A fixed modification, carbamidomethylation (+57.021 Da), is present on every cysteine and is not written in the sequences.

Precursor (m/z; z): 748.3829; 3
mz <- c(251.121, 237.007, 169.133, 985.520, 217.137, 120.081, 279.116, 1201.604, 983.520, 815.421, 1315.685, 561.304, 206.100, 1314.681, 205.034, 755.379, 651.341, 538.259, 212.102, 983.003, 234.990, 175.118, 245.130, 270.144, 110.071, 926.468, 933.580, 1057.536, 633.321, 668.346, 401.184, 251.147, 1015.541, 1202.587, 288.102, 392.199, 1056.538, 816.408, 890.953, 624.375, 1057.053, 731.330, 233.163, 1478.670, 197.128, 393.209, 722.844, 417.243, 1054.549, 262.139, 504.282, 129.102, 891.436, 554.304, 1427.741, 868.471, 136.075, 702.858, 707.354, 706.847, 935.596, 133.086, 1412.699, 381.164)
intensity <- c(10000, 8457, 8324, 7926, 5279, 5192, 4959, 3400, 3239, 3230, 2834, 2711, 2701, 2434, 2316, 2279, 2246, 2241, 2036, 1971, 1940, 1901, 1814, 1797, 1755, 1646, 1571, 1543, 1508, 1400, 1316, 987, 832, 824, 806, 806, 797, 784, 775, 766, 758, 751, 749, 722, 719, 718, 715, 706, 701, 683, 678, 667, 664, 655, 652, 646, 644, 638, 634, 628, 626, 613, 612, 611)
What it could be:
1. MFLADTHLLGEFLGHWLDK (near certain)
Molecular formula: C106H155N25O27S; Error: +1.1 ppm; Explained intensity: 36%; From protein: Metallophosphoesterase 1 (MPPE1, Q53F39); Residues: 73-91; Neutral mass: 2242.127 Da; Residues whose order the peaks leave open: D5-H7, G10-E11, G14-H15, W16-L17, D18-K19
What each peak is:
a2	251.121
imm F	120.081
b2	279.116
y10	1201.604
y11 isotope	1315.685
y4	561.304
y11	1314.681
y6	755.379
y17 2+	983.003
imm H	110.071
y16 2+	926.468
y8	1015.541
b3	392.199
y18 2+	1056.538
y15 2+	890.953
y2	262.139
y1-H2O	129.102
y12	1427.741
y7	868.471
int. GHW	381.164

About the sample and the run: The origin of the sample is Homo sapiens. The data were collected using HCD fragmentation.